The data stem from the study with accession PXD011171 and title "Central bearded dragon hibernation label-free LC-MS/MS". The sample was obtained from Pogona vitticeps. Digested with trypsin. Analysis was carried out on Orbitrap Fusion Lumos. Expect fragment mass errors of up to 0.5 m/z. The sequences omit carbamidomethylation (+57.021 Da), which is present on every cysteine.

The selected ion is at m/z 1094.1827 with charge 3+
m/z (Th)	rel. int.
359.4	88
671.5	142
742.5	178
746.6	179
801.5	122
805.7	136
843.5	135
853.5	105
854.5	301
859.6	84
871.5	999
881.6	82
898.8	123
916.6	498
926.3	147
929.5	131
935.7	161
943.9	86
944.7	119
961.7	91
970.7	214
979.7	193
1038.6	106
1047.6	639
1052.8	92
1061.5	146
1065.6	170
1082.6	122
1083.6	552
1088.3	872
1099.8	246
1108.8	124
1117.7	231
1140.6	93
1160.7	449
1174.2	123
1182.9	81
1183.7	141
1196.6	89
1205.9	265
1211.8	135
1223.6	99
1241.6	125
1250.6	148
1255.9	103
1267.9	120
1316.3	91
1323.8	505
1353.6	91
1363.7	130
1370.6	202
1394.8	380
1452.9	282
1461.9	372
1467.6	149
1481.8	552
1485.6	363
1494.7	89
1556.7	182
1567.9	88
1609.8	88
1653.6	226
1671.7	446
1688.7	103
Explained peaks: y3 at 359.4, y7 at 746.6, y8 at 859.6, y9 at 916.6, y10 at 1047.6, y11 at 1160.7, y12 at 1323.8, y13 at 1394.8, y14 at 1481.8, y15 at 1609.8, y15^2 at 805.7, y17^2 at 898.8, y21^2 at 1099.8, y23^2 at 1205.9, b5 at 671.5, b6 at 742.5, b7 at 871.5, b9 at 1083.6, b10 at 1140.6, b11 at 1241.6, b12 at 1370.6, b13 at 1485.6, b14 at 1556.7, b15 at 1671.7, b17^2 at 943.9, b18^2 at 979.7, b20^2 at 1117.7, b22^2 at 1211.8, b27^2 at 1461.9, y23-H2O^2 at 1196.6, b7-H2O at 853.5, b9-H2O at 1065.6, b11-H2O at 1223.6, b12-NH3 at 1353.6, b13-H2O at 1467.6, b20-H2O^2 at 1108.8, b21-H2O^2 at 1174.2, b24-H2O^2 at 1316.3, b27-H2O^2 at 1452.9, b29^2 or y29-H2O^2 at 1567.9, precursor-H2O^3 at 1088.3
Peptide call: QREEQAEPDGTEDADKSAYLMGLNSADLVK
Posterior probability: 0.98
Mods: none | Precursor error: +1.9 ppm | Intensity explained: 78% | Bonds covered: 19 of 29 | Protein's organism: Pogona vitticeps | Observed mass: 3279.526 Da